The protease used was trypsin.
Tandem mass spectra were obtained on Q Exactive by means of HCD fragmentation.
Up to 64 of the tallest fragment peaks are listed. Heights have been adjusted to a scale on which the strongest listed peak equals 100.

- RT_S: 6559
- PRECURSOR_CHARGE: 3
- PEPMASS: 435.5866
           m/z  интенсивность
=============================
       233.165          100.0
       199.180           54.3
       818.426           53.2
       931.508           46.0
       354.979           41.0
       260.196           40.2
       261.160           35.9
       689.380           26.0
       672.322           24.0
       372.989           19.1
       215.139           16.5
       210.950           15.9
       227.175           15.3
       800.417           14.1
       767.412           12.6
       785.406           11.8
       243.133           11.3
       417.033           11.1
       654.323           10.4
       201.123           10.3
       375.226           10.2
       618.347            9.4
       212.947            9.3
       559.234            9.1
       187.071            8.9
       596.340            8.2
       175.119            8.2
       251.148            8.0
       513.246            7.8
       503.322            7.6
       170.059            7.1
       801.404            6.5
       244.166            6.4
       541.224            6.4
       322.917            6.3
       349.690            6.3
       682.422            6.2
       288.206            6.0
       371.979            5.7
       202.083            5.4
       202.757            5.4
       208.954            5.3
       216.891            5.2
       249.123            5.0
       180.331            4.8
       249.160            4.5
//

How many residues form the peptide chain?
It contains 11 residues.

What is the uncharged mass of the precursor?
1303.738 Da. Working: subtract the proton mass 1.00728 from the m/z, then multiply by 3.

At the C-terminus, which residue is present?
Residue: lysine (K).

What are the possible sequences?
LFLLEADKDLK (high, 99%)

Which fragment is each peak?
AD internal 187.071, LL-CO internal 199.180, LE-CO internal 215.139, LL internal 227.175, a2 233.165, LE internal 243.133, y2 260.196, b2 261.160, y3 375.226, y4 503.322, y10^2 596.340, y5 618.347, y6 689.380, y7-H2O 800.417, y7-NH3 801.404, y7 818.426, y8 931.508

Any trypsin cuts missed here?
Cleavage did not occur after K8; the total is 1.

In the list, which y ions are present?
y2, y3, y4, y5, y6, y7, y8 and y10.